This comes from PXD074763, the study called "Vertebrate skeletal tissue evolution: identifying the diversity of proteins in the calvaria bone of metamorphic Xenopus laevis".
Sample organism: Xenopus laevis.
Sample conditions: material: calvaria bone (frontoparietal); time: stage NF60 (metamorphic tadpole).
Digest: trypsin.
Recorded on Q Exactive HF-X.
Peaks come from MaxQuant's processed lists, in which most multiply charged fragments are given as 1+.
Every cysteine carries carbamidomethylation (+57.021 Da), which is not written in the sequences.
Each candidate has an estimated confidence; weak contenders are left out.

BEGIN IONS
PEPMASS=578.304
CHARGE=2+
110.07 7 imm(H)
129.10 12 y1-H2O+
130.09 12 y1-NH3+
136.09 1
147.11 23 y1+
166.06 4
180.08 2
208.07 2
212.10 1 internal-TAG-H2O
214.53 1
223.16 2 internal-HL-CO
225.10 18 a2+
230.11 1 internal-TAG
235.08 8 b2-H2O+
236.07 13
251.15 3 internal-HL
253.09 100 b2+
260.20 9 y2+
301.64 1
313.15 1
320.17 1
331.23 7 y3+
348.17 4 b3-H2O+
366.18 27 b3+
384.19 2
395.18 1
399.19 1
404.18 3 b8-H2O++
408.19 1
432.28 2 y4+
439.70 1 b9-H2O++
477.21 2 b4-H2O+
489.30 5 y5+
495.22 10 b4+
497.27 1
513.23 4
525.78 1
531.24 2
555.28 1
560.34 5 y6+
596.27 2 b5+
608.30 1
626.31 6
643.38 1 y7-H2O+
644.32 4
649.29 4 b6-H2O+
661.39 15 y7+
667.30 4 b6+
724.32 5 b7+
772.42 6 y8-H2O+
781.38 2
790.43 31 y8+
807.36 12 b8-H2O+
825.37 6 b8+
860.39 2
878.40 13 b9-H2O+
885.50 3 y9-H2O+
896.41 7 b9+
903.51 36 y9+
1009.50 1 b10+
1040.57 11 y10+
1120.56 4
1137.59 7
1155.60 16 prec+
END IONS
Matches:
* DHLETAGTAIK, firm
Mods: none
Formula: C49H82N14O18
Explained intensity: 86%